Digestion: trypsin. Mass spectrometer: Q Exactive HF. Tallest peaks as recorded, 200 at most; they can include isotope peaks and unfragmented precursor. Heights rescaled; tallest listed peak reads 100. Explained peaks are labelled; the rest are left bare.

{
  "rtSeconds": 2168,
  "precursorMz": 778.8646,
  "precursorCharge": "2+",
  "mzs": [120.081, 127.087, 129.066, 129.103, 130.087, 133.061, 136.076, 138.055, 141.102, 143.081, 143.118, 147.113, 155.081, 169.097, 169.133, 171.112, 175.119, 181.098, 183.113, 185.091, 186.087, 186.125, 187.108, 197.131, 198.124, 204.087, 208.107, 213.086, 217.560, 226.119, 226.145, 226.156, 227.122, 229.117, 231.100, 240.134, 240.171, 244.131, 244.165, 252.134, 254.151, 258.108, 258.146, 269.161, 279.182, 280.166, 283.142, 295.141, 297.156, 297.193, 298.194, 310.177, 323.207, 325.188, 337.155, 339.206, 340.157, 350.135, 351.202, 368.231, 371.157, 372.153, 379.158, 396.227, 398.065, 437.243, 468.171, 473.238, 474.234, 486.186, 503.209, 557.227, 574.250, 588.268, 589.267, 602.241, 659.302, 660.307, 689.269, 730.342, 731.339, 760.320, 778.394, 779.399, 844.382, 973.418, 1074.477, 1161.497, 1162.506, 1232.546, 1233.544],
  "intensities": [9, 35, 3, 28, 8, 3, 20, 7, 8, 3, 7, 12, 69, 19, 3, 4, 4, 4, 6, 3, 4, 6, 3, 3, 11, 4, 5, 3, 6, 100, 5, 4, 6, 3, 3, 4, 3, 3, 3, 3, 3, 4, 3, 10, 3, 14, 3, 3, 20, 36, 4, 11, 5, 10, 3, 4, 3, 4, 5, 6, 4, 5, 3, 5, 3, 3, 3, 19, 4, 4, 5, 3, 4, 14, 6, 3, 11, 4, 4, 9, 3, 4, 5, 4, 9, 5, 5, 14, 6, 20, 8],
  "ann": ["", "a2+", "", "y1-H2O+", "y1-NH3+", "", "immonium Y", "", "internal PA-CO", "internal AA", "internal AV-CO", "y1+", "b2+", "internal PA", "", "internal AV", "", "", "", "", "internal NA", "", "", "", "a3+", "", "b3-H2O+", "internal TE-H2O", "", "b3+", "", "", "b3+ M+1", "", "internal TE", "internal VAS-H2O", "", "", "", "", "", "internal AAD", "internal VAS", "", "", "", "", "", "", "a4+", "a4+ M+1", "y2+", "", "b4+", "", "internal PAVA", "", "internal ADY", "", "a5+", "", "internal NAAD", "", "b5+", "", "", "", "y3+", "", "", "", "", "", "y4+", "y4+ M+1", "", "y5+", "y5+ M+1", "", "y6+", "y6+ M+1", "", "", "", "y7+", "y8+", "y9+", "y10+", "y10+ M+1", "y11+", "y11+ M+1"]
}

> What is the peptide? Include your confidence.
GPAVASTENAADYYK
Estimated probability: 0.99